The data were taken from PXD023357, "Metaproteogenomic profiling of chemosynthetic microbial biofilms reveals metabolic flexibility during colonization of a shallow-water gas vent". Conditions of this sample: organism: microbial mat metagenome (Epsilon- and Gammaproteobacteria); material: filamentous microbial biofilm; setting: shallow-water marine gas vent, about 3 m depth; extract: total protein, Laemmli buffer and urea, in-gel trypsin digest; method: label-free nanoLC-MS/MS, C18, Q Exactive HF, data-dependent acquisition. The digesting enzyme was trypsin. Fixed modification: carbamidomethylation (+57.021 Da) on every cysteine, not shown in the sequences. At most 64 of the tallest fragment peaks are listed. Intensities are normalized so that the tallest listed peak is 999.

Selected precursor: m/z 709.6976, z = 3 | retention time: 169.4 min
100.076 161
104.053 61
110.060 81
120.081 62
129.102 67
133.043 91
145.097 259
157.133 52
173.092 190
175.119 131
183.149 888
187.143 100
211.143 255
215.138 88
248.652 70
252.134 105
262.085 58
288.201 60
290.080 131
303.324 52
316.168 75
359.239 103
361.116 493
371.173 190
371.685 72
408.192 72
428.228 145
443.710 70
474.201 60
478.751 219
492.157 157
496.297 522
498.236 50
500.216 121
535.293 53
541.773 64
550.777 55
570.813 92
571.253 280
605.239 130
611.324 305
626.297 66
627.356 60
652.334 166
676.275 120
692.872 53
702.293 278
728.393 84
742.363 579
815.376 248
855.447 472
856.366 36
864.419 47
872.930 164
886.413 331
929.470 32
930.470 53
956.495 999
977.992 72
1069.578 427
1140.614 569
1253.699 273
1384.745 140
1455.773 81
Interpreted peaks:
mz,ion
104.053,imm(M)
133.043,imm(C(cam))
145.097,a2
173.092,b2
175.119,y1
183.149,internal PI-28
187.143,internal IT-28
211.143,internal PI
215.138,internal IT
248.652,y4^2+
252.134,b3-18
262.085,internal CE-28
288.201,y2
290.080,internal CE
316.168,internal AML
359.239,y3
361.116,internal CEA
371.173,internal PIC
371.685,y6^2+
428.228,y7^2+
474.201,internal ICEA
478.751,y8^2+
492.157,internal CEAM
496.297,y4
500.216,internal PICE
535.293,y9^2+
570.813,y10^2+
571.253,internal PICEA
611.324,y5
627.356,y11^2+
652.334,y17^3+
692.872,y12^2+
702.293,internal PICEAM
728.393,y13^2+
742.363,y6
855.447,y7
856.366,b8-18
864.419,y15-17^2+
872.930,y15^2+
929.470,y16^2+
956.495,y8
977.992,y17^2+
1069.578,y9
1140.614,y10
1253.699,y11
1384.745,y12
1455.773,y13
Assignment: ATPICEAMLAITLMDHALR - 99%
Theoretical neutral mass: 2126.0686 Da
Precursor error: +1.1 ppm
Share of listed intensity explained: 85%
Neutral mass: 2126.071 Da
Stretches of unproven order: A1-T2, C5-E6